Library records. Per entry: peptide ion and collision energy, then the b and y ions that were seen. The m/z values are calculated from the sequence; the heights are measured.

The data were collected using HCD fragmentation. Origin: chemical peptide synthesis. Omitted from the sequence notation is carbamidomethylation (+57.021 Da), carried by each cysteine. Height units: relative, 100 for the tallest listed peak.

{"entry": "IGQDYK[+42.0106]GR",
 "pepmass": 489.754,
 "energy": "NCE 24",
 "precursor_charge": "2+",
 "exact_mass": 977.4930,
 "peaks": [[171.113,15,"b2"],[175.119,1,"y1"],[232.140,20,"y2"],[283.158,2,"y4++"],[299.171,12,"b3"],[402.246,15,"y3"],[404.701,35,"y6++"],[414.198,9,"b4"],[433.212,14,"y7++"],[565.309,25,"y4"],[577.262,3,"b5"],[680.336,58,"y5"],[747.367,3,"b6"],[808.395,21,"y6"],[865.416,100,"y7"]]}

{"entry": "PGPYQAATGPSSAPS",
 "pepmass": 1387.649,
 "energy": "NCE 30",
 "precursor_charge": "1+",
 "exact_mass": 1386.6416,
 "peaks": [[155.081,7,"b2"],[415.198,36,"b4"],[543.256,76,"b5"],[545.257,11,"y6"],[602.278,18,"y7"],[614.293,98,"b6"],[685.330,100,"b7"],[786.378,67,"b8"],[843.400,39,"b9"],[1027.484,12,"b11"],[1114.516,19,"b12"],[1185.553,64,"b13"]]}

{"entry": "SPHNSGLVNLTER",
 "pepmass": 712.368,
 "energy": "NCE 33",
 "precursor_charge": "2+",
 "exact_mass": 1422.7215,
 "peaks": [[175.119,13,"y1"],[185.092,4,"b2"],[322.151,11,"b3"],[405.209,4,"y3"],[436.194,3,"b4"],[518.293,3,"y4"],[523.226,1,"b5"],[620.326,100,"y11++"],[625.312,4,"b12++"],[632.336,12,"y5"],[668.852,7,"y12++"],[731.405,14,"y6"],[844.489,5,"y7"],[901.510,22,"y8"],[988.542,53,"y9"],[1019.527,1,"b10"],[1102.585,69,"y10"],[1239.644,13,"y11"]]}

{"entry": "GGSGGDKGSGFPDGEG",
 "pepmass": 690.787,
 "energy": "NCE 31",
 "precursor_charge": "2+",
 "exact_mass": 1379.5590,
 "peaks": [[202.082,2,"b3"],[205.082,3,"y2"],[262.103,7,"y3"],[316.125,2,"b5"],[377.130,3,"y4"],[454.199,2,"b11++"],[474.183,100,"y5"],[502.725,2,"b12++"],[559.247,8,"b7"],[560.239,3,"b13++"],[588.749,6,"b14++"],[616.269,4,"b8"],[621.251,6,"y6"],[653.271,2,"b15++"],[703.301,8,"b9"],[760.322,10,"b10"],[907.390,96,"b11"],[950.421,2,"y10"],[1065.448,1,"y11"],[1119.470,13,"b13"],[1122.470,3,"y12"],[1176.492,7,"b14"],[1179.491,2,"y13"]]}

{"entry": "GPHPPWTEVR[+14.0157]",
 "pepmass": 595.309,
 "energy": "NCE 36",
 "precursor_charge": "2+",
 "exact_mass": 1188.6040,
 "peaks": [[155.081,4,"b2"],[189.135,15,"y1"],[288.203,20,"y2"],[292.140,37,"b3"],[389.193,2,"b4"],[401.216,17,"y6++"],[417.246,1,"y3"],[449.743,35,"y7++"],[518.293,9,"y4"],[704.373,13,"y5"],[801.425,42,"y6"],[898.478,100,"y7"],[1035.537,8,"y8"]]}

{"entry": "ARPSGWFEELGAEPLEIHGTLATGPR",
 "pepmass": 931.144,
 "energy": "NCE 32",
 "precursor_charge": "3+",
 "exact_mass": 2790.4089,
 "peaks": [[175.119,5,"y1"],[228.146,7,"b2"],[455.249,52,"y9++"],[466.225,8,"b8++"],[501.278,7,"y5"],[511.791,9,"y10++"],[530.746,20,"b9++"],[576.312,6,"y11++"],[587.288,10,"b10++"],[614.362,6,"y6"],[615.799,24,"b11++"],[651.317,15,"b12++"],[655.331,7,"b6"],[681.380,60,"y13++"],[715.410,17,"y7"],[715.839,16,"b13++"],[764.365,7,"b14++"],[772.431,98,"y8"],[802.399,7,"b7"],[885.428,5,"b16++"],[909.490,100,"y9"],[1010.500,9,"b18++"],[1022.574,38,"y10"],[1060.485,36,"b9"],[1151.617,23,"y11"],[1173.569,12,"b10"],[1230.590,13,"b11"],[1264.701,8,"y12"],[1301.627,20,"b12"],[1361.754,49,"y13"],[1430.670,84,"b13"],[1618.855,7,"y16"],[1640.807,5,"b15"],[1769.849,20,"b16"],[1882.933,9,"b17"]]}

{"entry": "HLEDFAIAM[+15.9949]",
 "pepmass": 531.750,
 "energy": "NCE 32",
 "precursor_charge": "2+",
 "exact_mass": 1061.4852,
 "peaks": [[166.053,100,"y1"],[237.090,88,"y2"],[251.150,23,"b2"],[350.174,3,"y3"],[357.166,1,"b6++"],[380.193,6,"b3"],[495.220,14,"b4"],[642.288,22,"b5"],[713.325,94,"b6"],[826.409,27,"b7"],[897.446,9,"b8"]]}

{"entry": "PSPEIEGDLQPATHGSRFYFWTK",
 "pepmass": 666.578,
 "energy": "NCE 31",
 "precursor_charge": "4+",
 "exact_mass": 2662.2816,
 "peaks": [[147.113,7,"y1"],[185.092,13,"b2"],[248.160,11,"y2"],[411.187,14,"b4"],[434.240,6,"y3"],[477.239,1,"y11+++"],[524.271,16,"b5"],[533.269,24,"y13+++"],[581.308,2,"y4"],[596.301,4,"y9++"],[653.314,7,"b6"],[664.830,6,"y10++"],[710.336,2,"b7"],[715.354,9,"y11++"],[750.873,8,"y12++"],[799.399,100,"y13++"],[825.362,27,"b8"],[827.073,4,"y21+++"],[863.428,3,"y14++"],[919.970,2,"y15++"],[938.447,4,"b9"],[1005.995,4,"y17++"],[1066.505,1,"b10"],[1070.516,4,"y18++"],[1127.058,2,"y19++"],[1191.595,3,"y9"]]}

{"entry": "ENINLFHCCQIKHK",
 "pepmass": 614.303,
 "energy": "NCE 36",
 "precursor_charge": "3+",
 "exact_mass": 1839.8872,
 "peaks": [[147.113,52,"y1"],[244.093,60,"b2"],[284.172,100,"y2"],[412.267,25,"y3"],[525.351,6,"y4"],[555.768,53,"y8++"],[629.303,34,"y9++"],[685.845,21,"y10++"],[742.866,47,"y11++"],[799.408,21,"y12++"],[813.440,22,"y6"],[973.471,61,"y7"],[1110.530,29,"y8"],[1257.598,6,"y9"]]}

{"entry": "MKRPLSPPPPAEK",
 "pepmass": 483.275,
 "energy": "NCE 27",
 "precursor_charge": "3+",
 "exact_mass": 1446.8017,
 "peaks": [[147.113,22,"y1"],[319.679,16,"y6++"],[357.210,16,"b6++"],[368.205,67,"y7++"],[405.736,36,"b7++"],[444.245,8,"y4"],[454.263,23,"b8++"],[541.298,49,"y5"],[594.840,17,"y11++"],[626.381,7,"b5"],[638.351,100,"y6"],[651.355,7,"b12++"],[658.888,17,"y12++"],[713.413,27,"b6"],[735.404,20,"y7"]]}

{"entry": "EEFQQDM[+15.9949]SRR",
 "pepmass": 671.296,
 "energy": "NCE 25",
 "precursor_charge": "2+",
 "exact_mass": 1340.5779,
 "peaks": [[175.119,28,"y1"],[259.092,11,"b2"],[534.219,6,"b4"],[542.254,100,"y8++"],[565.287,83,"y4"],[606.775,50,"y9++"],[777.305,44,"b6"],[1167.474,22,"b9"]]}